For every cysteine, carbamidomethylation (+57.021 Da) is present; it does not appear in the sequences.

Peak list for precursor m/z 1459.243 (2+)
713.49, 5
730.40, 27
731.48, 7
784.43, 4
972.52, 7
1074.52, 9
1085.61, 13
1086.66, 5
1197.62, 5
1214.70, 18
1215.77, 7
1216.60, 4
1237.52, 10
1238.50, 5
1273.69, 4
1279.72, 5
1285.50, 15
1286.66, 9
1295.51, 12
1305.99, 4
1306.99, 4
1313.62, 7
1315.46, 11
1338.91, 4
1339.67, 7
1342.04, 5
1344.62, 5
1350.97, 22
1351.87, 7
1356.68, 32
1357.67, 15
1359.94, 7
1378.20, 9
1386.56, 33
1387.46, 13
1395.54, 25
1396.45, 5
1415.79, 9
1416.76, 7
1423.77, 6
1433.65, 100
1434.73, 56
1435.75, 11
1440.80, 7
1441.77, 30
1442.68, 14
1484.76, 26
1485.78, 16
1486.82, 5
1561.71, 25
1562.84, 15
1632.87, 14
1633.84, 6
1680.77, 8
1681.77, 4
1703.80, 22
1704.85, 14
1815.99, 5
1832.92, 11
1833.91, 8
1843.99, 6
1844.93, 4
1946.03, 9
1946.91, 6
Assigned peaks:
730.40	y7
1074.52	y10 +TQD
1237.52	y11 +Y
1433.65	y13 +PV
1561.71	y14 +K
1632.87	y15 +A
1703.80	y16 +A
1832.92	y17 +E
1946.03	y18 +I
1395.54	y26^2
784.43	b7
972.52	b9 +GM
1085.61	b10 +I
1214.70	b11 +E
1285.50	b12 +A
1356.68	b13 +A
1484.76	b14 +K
1680.77	b16 +PV
1843.99	b17 +Y
1279.72	b23^2
713.49	y7-17
1415.79	y13-18
1197.62	b11-17
1339.67	b13-17
1386.56	b26^2 or y26-18^2
731.48	y7 13C
1086.66	b10 13C
1215.77	b11 13C
1238.50	y11 13C
1286.66	b12 13C
1357.67	b13 13C
1434.73	y13 13C
1485.78	b14 13C
1562.84	y14 13C
1633.84	y15 13C
1681.77	b16 13C
1704.85	y16 13C
1833.91	y17 13C
1844.93	b17 13C
1946.91	y18 13C
Top hit: KAEEIVNGMIEAAKPVYTQDCPLAAAK
Probability correct: 99%
Not ruled out: none
Mods: only the fixed ones
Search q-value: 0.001
Source protein: Alanine--tRNA ligase, cytoplasmic (Aars1, Q8BGQ7)
Protein's organism: Mus musculus
Residues whose order the peaks leave open: A2-N7, G8-M9, P15-V16, T18-D20, C21-L23, A24-K27

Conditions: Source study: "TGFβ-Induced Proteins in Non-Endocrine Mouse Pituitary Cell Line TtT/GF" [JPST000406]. Taxon: Mus musculus. The peptides come from proteins digested with trypsin. Instrument = LTQ Orbitrap. MS2 resolution: low (0.5 m/z tolerance).